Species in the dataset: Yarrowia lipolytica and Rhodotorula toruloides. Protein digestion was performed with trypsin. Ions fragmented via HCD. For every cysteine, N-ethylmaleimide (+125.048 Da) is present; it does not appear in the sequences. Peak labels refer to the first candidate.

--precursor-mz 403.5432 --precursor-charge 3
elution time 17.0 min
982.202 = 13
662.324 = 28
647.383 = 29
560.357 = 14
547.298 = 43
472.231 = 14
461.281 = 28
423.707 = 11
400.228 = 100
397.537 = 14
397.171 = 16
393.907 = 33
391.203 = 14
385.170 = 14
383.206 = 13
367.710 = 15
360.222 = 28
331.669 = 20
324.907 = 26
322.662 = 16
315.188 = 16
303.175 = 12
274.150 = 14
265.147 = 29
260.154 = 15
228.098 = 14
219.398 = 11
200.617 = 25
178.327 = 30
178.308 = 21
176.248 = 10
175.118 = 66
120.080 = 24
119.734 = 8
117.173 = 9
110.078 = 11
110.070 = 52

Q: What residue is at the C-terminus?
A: The residue is arginine (R).

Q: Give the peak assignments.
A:
ion	m/z
y1 +R	175.118
y2 +Q	303.175
y3 +P	400.228
y3(2+)	200.617
y7(2+)	423.707
y8(2+) +P	472.231
b5	547.298
b5(2+)	274.150
b6 +D	662.324
b6(2+)	331.669
y3-17	383.206
b5-18(2+)	265.147
b6-18(2+)	322.662
parent-18(3+)	397.537
internal PPSD	397.171
H immonium	110.070
F immonium	120.080

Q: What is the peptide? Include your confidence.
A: HKPPSDFPQR 0.99